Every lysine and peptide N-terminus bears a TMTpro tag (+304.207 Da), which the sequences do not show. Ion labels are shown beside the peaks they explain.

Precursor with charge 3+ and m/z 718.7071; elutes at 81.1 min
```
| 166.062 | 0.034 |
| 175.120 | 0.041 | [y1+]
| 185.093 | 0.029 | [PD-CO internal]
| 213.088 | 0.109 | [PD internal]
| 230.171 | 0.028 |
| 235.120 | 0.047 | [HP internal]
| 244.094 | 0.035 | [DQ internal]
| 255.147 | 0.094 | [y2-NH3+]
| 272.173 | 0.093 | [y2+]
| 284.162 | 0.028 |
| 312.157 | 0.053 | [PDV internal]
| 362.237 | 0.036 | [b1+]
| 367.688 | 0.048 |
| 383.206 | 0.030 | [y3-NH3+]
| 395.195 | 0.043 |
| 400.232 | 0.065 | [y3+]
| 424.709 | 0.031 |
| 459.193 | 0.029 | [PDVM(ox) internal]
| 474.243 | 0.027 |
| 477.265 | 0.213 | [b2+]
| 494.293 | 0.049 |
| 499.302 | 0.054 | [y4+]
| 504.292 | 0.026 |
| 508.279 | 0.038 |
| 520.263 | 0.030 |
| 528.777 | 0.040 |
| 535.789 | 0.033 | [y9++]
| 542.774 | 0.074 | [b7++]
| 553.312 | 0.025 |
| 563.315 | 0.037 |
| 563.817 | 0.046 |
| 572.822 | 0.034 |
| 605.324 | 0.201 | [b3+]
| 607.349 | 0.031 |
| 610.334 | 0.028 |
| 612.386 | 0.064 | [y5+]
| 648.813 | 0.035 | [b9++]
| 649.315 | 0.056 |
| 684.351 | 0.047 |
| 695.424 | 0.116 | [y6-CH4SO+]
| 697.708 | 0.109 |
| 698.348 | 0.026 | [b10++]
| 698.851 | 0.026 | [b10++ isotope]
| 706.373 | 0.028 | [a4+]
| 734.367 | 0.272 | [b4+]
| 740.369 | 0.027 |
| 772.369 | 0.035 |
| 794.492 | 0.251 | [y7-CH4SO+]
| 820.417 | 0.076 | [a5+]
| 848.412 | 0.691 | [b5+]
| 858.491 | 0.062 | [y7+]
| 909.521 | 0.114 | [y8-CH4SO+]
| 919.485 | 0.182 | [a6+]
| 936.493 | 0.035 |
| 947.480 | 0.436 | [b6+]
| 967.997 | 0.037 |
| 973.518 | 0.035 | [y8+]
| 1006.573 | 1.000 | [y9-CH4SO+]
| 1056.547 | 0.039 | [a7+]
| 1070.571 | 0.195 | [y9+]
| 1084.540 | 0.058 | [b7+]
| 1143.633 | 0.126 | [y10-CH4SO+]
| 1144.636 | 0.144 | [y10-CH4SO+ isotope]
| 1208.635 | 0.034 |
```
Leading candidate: GDQENVHPDVM(ox)LVQPR
Chance of being right: 99%
Modifications: oxidation on M11
Formula: C85[13C]7H149N25[15N]2O30S
Mass error: +6.3 ppm
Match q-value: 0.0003
Source protein: Importin subunit beta-1 (Kpnb1, P70168)
Taxon: Mus musculus
Order not fixed by the main ion series: none

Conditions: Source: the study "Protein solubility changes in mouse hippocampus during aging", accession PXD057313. The sample was taken from Mus musculus. Sample conditions: run type: fraction series; material: hippocampus; fraction: 27. Proteins were proteolysed with trypsin. The mass spectrometer used was Orbitrap Exploris 480, with HCD as the fragmentation method.